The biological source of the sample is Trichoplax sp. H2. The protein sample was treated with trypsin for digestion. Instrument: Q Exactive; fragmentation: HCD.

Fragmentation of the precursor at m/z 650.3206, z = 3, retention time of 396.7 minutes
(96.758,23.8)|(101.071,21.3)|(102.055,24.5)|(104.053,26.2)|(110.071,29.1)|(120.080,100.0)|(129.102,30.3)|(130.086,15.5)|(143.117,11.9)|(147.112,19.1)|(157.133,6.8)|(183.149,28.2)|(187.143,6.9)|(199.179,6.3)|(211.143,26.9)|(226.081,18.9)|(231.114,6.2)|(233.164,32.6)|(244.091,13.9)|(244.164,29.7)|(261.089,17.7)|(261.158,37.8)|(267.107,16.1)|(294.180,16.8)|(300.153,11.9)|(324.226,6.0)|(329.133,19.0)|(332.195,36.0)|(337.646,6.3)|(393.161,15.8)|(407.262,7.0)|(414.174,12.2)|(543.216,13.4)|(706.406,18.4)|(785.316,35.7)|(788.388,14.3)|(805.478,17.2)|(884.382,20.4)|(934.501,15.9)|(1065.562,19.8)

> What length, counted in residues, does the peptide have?
16 residues in total.

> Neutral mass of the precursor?
1947.940 Da, i.e. (m/z − 1.00728) × 3.

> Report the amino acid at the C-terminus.
It is lysine (K).

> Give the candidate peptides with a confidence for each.
  HEFENQVMEVGEILFK, high

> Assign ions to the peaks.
[(101.071, "Imm-Q"), (102.055, "Imm-E"), (104.053, "Imm-M"), (110.071, "Imm-H"), (120.080, "Imm-F"), (129.102, "y1-H2O"), (130.086, "y1-NH3"), (147.112, "y1"), (226.081, "internal EN-H2O"), (231.114, "internal VM"), (233.164, "internal LF-CO"), (244.091, "internal EN"), (261.089, "internal ME"), (261.158, "internal LF"), (267.107, "b2"), (294.180, "y2"), (300.153, "internal GEI"), (329.133, "b5^2"), (393.161, "b6^2"), (407.262, "y3"), (414.174, "b3"), (543.216, "b4"), (706.406, "y6"), (785.316, "b6"), (805.478, "y7"), (884.382, "b7"), (1065.562, "y9")]

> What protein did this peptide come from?
thiopurine S-methyltransferase (TRIADDRAFT_60802, B3S8Z9, Trichoplax adhaerens), residues 221 to 236.

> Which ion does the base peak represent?
The ion Imm-F gives the peak at m/z 120.080; it corresponds to the immonium ion of phenylalanine.

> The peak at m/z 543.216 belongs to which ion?
Ion b4 is the peak at m/z 543.216: the first 4 residues (HEFE), charge 1+.

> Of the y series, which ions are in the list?
y1, y2, y3, y6, y7 and y9.